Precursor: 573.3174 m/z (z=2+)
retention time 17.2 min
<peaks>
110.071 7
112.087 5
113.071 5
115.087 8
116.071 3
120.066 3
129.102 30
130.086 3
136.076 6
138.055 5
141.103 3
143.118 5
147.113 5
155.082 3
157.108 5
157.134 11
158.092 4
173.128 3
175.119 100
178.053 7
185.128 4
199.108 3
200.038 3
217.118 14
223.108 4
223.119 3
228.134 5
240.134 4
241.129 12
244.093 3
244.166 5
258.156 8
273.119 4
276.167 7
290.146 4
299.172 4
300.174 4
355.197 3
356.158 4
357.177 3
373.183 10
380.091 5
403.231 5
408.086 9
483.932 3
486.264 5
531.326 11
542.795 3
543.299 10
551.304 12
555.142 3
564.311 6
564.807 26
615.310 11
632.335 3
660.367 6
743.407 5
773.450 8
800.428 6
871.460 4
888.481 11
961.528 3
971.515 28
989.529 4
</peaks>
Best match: TRDLEKLDR (confident)
Calculated mass: 1144.6200 Da; Error: +0.2 ppm; Matched intensity: 55%; Bond coverage: 7 of 8; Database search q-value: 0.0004; Measured neutral mass: 1144.620 Da
What each peak is: 112.087 (imm. R-17), 157.108 (y1-18), 158.092 (y1-17), 175.119 (y1), 241.129 (b2-17), 258.156 (b2), 273.119 (y2-17), 290.146 (y2), 356.158 (b3-17), 373.183 (b3), 403.231 (y3), 486.264 (b4), 531.326 (y4), 564.311 (p-18^2+), 564.807 (p-17^2+), 615.310 (b5), 660.367 (y5), 743.407 (b6), 773.450 (y6), 871.460 (y7-17), 888.481 (y7), 971.515 (b8)

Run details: The digesting enzyme was trypsin. The measurements used Orbitrap Fusion Lumos as the mass spectrometer and HCD for fragmentation.